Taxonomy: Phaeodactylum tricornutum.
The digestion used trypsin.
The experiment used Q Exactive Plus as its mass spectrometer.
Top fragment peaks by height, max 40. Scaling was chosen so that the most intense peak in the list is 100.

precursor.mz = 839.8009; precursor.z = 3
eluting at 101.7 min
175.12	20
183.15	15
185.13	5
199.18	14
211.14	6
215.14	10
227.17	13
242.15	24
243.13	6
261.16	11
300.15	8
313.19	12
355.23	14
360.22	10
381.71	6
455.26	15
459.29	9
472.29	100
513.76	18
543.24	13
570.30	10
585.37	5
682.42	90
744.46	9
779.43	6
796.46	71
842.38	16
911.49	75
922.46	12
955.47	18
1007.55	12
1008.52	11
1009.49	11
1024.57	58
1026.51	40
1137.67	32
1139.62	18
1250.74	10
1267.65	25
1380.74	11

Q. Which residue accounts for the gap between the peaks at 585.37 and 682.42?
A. Here the gap is 97.05, a match for proline (P) with its residue mass of 97.05.

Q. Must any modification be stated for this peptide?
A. No reportable modification.

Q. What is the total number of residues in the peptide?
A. Peptide length = 23 residues.

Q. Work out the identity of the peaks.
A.
* 175.12 = y1+
* 183.15 = int. PI-CO
* 185.13 = int. LA
* 199.18 = int. LL-CO
* 211.14 = int. PI
* 215.14 = a2+
* 227.17 = int. LL
* 242.15 = int. LQ
* 243.13 = b2+
* 300.15 = b3+
* 313.19 = int. ALQ
* 355.23 = int. LQL
* 455.26 = y4-NH3+
* 472.29 = y4+
* 543.24 = b5+
* 585.37 = y5+
* 682.42 = y6+
* 779.43 = y7-NH3+
* 796.46 = y7+
* 842.38 = b8+
* 911.49 = y8+
* 955.47 = b9+
* 1007.55 = y9-NH3+
* 1024.57 = y9+
* 1026.51 = b10+
* 1137.67 = y10+
* 1250.74 = y11+
* 1267.65 = b12+
* 1380.74 = b13+

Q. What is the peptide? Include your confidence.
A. LEGNELEGLALQLLIDNPIPSLR
Reliability: near certain, 99%

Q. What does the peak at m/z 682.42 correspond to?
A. Ion: y6+. m/z: 682.42. Corresponds to the last 6 residues (PIPSLR), charge 1+.

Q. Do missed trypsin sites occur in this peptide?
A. Missed cleavages: none.

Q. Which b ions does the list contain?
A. b2, b3, b5, b8, b9, b10, b12 and b13.

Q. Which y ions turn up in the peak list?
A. y1, y4, y5, y6, y7, y8, y9, y10 and y11.